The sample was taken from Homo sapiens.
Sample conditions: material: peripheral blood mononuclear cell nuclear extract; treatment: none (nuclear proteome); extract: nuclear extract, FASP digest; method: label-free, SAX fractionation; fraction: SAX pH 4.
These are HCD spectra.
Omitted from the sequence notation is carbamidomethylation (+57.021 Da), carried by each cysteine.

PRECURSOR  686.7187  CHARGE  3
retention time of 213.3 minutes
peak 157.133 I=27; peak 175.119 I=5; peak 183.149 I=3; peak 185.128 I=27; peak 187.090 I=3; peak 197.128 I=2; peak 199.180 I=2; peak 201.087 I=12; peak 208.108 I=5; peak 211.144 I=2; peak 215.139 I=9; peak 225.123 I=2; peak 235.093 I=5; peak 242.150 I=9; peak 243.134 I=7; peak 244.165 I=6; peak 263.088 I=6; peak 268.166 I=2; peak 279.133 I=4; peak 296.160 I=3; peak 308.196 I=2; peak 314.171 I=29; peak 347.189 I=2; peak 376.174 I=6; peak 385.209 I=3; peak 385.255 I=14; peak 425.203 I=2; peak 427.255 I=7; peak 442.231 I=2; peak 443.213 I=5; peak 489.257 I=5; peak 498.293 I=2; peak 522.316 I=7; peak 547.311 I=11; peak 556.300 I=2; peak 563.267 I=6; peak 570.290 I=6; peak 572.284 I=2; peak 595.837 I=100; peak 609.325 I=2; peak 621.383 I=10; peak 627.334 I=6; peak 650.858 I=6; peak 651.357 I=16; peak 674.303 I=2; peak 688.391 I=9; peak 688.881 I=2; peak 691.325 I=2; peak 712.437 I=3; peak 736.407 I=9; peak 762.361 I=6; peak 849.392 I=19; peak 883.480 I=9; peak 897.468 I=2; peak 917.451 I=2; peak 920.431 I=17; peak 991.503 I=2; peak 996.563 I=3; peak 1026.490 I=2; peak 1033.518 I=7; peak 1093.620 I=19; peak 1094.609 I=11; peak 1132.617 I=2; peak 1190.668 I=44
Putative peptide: AIELAELQPPLFDVHPLR
Match confidence: 99%
Formula: C96H152N24O26
Precursor mass error: +1.6 ppm
Precursor neutral mass: 2057.134 Da
Order not shown by the fragments: A1-I2, L7-Q8, P16-L17
Marked peaks:
157.133	a2
175.119	y1
183.149	internal-PL-28
185.128	b2
201.087	internal-AE
211.144	internal-PL
215.139	internal-IE-28
225.123	internal-IE-18
242.150	internal-LQ
243.134	internal-IE
296.160	b3-18
308.196	internal-PPL
314.171	b3
385.255	y3
427.255	b4
442.231	internal-AELQ
443.213	internal-ELAE
498.293	b5
522.316	y4
547.311	y9^2+
570.290	internal-PPLFD
595.837	y10^2+
609.325	b6-18
621.383	y5
627.334	b6
650.858	y11-18^2+
651.357	y11-17^2+
736.407	y6
883.480	y7
996.563	y8
1093.620	y9
1190.668	y10